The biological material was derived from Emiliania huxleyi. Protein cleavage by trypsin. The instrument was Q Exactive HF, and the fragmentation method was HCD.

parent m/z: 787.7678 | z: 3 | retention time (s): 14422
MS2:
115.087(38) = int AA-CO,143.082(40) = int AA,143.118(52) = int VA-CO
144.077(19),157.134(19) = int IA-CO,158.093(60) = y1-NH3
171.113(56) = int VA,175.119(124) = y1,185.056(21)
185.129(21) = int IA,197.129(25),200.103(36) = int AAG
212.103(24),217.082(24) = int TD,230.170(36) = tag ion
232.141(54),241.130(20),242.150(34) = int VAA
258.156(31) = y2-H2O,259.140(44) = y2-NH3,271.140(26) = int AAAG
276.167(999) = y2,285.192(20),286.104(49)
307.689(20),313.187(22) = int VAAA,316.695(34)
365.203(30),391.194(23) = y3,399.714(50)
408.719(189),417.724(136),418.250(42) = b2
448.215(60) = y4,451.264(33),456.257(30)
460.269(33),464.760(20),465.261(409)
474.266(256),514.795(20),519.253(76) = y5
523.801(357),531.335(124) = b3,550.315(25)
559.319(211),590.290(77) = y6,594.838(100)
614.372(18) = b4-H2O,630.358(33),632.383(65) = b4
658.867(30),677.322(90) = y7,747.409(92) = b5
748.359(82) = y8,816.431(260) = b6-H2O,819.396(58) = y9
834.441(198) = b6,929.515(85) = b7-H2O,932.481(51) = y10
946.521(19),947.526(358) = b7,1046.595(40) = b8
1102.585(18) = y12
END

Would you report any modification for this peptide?
Yes, list a TMT 6/10/11-plex tag on the N-terminus.

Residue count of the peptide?
It contains 23 residues.

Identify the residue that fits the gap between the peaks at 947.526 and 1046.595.
The match is valine (V): gap 99.069, residue mass 99.068.

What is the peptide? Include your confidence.
(tmt)-STLTDSLVAAAGIIAASAAGDTR
Estimated confidence: almost certain
Competing matches: -

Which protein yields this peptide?
Tr-type G domain-containing protein (EHUX00137_LOCUS26788, A0A6U8P4X7), residues 33 to 55; it is shared, with other genes numbering 2.

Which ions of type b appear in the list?
b2, b3, b4, b5, b6, b7 and b8.

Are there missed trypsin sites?
None were missed.